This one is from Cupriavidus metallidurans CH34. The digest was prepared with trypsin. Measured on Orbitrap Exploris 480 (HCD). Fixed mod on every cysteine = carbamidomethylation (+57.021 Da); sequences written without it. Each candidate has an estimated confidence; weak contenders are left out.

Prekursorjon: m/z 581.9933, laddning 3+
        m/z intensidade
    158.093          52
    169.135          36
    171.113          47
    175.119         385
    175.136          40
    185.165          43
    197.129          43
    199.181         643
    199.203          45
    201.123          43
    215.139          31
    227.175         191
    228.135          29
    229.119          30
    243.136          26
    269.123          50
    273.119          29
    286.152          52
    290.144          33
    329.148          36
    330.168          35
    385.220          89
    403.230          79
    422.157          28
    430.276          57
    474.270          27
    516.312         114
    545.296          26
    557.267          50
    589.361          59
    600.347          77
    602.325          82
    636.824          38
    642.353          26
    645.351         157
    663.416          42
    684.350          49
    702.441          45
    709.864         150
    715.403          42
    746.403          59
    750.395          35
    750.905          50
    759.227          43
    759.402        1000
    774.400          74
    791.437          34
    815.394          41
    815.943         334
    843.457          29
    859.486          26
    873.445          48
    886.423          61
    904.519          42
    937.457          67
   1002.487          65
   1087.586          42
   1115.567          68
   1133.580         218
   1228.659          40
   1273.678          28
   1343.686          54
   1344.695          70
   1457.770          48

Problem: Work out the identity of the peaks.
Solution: 175.119 = y1; 290.144 = y2; 403.230 = y3; 516.312 = y4; 645.351 = y5; 774.400 = y6; 937.457 = y7; 1133.580 = y9; 709.864 = y11 2+; 759.402 = y12 2+; 815.943 = y13 2+; 227.175 = b2; 1228.659 = b10; 158.093 = y1-NH3; 273.119 = y2-NH3; 385.220 = y3-H2O; 1115.567 = y9-H2O; 636.824 = y10-NH3 2+; 750.395 = y12-H2O 2+; 199.181 = a2; 169.135 = internal-PV-CO; 197.129 = internal-PV; 201.123 = internal-VE-CO; 215.139 = internal-EL-CO; 229.119 = internal-VE; 243.136 = internal-EL; 286.152 = internal-ER; 422.157 = internal-YEE

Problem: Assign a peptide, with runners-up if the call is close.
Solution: LLVERPVYEELLDR
P(correct): 99%

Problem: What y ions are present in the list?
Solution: y1, y2, y3, y4, y5, y6, y7, y9, y11, y12 and y13.

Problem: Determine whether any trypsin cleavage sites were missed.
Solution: No missed sites.